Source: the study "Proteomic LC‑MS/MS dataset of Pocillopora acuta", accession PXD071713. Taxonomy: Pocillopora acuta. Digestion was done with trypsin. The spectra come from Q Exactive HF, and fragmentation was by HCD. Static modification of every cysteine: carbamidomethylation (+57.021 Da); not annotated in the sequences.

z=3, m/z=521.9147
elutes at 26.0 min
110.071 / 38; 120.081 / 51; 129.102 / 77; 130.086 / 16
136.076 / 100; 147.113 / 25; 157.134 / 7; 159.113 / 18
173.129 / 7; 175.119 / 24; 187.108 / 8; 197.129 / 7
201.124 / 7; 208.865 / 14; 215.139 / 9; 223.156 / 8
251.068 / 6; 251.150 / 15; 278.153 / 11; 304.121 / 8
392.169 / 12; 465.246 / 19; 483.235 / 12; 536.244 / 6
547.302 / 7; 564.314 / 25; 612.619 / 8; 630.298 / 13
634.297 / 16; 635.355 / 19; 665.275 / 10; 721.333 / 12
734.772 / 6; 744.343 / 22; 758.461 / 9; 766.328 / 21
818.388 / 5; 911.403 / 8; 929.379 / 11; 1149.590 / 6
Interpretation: HLVDVAYTEEEMK (confidence 99%)
Mass error: -4.1 ppm
Explained intensity: 55%
Bonds covered: 9 of 12
Precursor neutral mass: 1562.722 Da
Identified fragments: {"110.071": "H immonium", "129.102": "y1-H2O", "130.086": "y1-NH3", "136.076": "Y immonium", "147.113": "y1", "223.156": "a2", "251.150": "b2", "278.153": "y2", "465.246": "b4", "536.244": "y4", "564.314": "b5", "635.355": "b6", "665.275": "y5", "766.328": "y6"}